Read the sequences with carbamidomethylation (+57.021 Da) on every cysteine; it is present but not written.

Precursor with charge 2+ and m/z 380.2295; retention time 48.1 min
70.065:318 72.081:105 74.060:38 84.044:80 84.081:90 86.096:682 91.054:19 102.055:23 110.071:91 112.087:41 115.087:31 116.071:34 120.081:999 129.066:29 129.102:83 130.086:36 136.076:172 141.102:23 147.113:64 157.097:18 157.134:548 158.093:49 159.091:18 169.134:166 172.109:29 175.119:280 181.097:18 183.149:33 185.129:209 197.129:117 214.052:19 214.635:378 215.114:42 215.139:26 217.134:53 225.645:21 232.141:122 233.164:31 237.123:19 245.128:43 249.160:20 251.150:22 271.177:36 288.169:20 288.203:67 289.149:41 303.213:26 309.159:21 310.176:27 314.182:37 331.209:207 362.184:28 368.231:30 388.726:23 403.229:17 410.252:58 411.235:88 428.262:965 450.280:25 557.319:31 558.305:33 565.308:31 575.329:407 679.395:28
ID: ALFPVGR
How sure: 99%
Modifications: none | Formula: C36H58N10O8 | Error: +0.7 ppm | Bonds covered: 5 of 6 | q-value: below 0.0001
Peak labels:
mz,ion
175.119,y1
232.141,y2
331.209,y3
428.262,y4
214.635,y4^2
575.329,y5
288.169,y5^2
185.129,b2
158.093,y1-NH3
215.114,y2-NH3
410.252,y4-H2O
558.305,y5-NH3
411.235,b4-H2O
157.134,a2
129.102,int VG-CO
157.097,int VG
169.134,int PV-CO
197.129,int PV
217.134,int FP-CO
245.128,int FP
70.065,immonium P
72.081,immonium V
86.096,immonium L/I
112.087,immonium R-NH3
120.081,immonium F
215.139,y4^2 13C

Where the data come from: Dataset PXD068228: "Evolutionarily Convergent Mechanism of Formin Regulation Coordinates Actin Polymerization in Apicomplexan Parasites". The sample under study is from Toxoplasma gondii ME49. Sample details: strain: ME49; extract: in-gel tryptic digest. Cleavage enzyme: trypsin. Which instrument? Orbitrap Eclipse.